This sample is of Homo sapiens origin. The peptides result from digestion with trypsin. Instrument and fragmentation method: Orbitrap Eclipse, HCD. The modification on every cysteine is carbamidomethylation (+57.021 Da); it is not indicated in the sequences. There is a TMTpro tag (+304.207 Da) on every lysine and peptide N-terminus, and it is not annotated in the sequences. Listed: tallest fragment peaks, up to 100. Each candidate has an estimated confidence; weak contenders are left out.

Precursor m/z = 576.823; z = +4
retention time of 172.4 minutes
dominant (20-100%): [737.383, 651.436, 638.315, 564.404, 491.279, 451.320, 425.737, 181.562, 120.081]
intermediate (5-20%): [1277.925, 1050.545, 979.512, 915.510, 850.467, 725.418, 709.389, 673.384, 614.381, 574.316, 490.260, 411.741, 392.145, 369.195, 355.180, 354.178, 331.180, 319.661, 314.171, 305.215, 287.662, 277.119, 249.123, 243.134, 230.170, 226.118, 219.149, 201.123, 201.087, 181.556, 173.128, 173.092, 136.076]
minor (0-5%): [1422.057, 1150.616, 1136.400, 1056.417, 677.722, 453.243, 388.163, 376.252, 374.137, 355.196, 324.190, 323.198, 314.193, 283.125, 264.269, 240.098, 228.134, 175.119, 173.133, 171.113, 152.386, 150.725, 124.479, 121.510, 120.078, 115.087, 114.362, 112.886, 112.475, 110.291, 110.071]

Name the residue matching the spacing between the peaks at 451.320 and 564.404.
The match is leucine or isoleucine (L/I): gap 113.084, residue mass 113.084.

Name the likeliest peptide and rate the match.
1. ADM[Oxidation]VIEAVFEDLSLK: near certain

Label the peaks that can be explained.
imm(F) (120.08) | AV internal (171.11) | EA-CO internal (173.09) | LS-CO internal (173.13) | EA internal (201.09) | LS internal (201.12) | IE internal (243.13) | FE-CO internal (249.12) | FE internal (277.12) | whole tag (305.22) | IEA internal (314.17) | FED-H2O internal (374.14) | b1 (376.25) | FED internal (392.15) | y1 (451.32) | b2 (491.28) | y2 (564.40) | b3-CH4SO (574.32) | b3 (638.32) | y3 (651.44) | b4-CH4SO (673.38) | a4 (709.39) | b4 (737.38) | b5 (850.47) | b6-CH4SO (915.51) | b6 (979.51) | b7 (1050.55)

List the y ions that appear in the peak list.
y1, y2 and y3.

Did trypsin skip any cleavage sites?
No missed sites.